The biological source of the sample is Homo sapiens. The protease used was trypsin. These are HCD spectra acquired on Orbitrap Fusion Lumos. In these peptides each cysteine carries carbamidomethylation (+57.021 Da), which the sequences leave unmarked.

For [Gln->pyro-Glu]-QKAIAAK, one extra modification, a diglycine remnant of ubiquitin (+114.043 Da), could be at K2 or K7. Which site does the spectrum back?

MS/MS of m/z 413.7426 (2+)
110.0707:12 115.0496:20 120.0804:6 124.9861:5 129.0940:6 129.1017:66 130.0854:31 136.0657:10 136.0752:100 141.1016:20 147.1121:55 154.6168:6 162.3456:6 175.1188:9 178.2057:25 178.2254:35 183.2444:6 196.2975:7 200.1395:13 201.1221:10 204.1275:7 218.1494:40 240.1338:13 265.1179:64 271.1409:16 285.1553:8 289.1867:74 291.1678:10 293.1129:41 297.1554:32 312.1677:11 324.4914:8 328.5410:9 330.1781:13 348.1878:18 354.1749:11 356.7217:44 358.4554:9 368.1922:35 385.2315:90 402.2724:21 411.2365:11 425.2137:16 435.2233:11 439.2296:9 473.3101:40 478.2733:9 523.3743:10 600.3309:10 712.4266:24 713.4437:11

The evidence from y1 at 147.1121, y2 at 218.1494 and y3 at 289.1867 fits K2 and not K7. Site = K2; peptide = [Gln->pyro-Glu]-QK[GG]AIAAK.

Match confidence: near certain
Fragment assignments: 129.1017 y1-H2O, 130.0854 y1-NH3, 147.1121 y1, 200.1395 y2-H2O, 201.1221 y2-NH3, 218.1494 y2, 289.1867 y3, 354.1749 b2, 402.2724 y4, 425.2137 b3, 473.3101 y5